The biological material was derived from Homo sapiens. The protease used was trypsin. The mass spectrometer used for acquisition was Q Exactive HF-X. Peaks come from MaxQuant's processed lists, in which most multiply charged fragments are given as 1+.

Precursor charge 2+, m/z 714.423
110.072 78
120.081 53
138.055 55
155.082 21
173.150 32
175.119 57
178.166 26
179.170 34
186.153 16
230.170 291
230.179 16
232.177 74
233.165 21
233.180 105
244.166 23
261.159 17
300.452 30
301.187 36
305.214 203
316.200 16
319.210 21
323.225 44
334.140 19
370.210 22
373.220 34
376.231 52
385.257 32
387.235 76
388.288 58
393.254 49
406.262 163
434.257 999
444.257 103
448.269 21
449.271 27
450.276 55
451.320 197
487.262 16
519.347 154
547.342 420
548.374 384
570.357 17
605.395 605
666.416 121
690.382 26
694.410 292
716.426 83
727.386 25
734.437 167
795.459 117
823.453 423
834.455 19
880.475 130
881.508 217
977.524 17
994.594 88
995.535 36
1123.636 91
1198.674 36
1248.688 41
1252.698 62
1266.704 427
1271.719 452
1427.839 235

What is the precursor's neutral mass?
By the relation M = (m/z − 1.00728) × 2, M is 1426.831 Da.

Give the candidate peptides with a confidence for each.
1. (+304.21)-EIFEGPK(+304.21) (99%)

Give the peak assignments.
451.320 [y1+], 548.374 [y2+], 605.395 [y3+], 734.437 [y4+], 881.508 [y5+], 994.594 [y6+], 434.257 [b1+], 547.342 [b2+], 694.410 [b3+], 823.453 [b4+], 880.475 [b5+], 977.524 [b6+], 716.426 [y4-H2O+], 406.262 [a1+], 519.347 [a2+], 666.416 [a3+], 795.459 [a4+], 1427.839 [precursor+], 155.082 [internal GP], 233.165 [internal IF-CO], 261.159 [internal IF], 334.140 [internal FEG], 120.081 [Imm-F], 305.214 [cleaved tag]

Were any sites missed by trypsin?
Missed sites: 0.

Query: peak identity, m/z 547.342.
m/z 547.342 is due to b2+, that is, the first 2 residues (EI), charge 1+.

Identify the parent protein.
Myomesin-1 (MYOM1, P52179), residues 1283 to 1289.